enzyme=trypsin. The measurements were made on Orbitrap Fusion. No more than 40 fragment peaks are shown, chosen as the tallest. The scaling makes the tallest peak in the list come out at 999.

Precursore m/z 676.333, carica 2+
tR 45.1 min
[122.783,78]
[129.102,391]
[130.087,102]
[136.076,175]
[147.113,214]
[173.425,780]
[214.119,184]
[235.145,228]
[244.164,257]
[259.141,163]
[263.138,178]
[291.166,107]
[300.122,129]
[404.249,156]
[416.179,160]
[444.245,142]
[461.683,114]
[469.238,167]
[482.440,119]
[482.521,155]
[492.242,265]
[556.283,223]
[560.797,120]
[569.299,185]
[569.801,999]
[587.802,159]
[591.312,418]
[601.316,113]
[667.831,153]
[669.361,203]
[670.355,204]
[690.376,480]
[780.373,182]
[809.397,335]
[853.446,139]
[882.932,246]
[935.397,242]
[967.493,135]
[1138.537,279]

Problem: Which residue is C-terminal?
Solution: K = lysine.

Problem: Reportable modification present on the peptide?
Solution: None to report.

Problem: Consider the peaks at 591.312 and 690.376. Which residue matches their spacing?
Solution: The peaks are 99.064 apart, matching valine (V) with residue mass 99.068.

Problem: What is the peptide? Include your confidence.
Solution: VNGNNYVVNSSGK (99%)

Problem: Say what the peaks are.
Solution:
* 147.113 = y1
* 291.166 = y3
* 492.242 = y5
* 591.312 = y6
* 690.376 = y7
* 853.446 = y8
* 967.493 = y9
* 1138.537 = y11
* 214.119 = b2
* 129.102 = y1-H2O
* 130.087 = y1-NH3
* 667.831 = p-NH3++
* 136.076 = immonium Y

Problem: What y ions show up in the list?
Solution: y1, y3, y5, y6, y7, y8, y9 and y11.

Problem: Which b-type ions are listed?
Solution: b2.

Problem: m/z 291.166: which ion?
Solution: The annotation at m/z 291.166 is y3, which stands for the last 3 residues (SGK), charge 1+.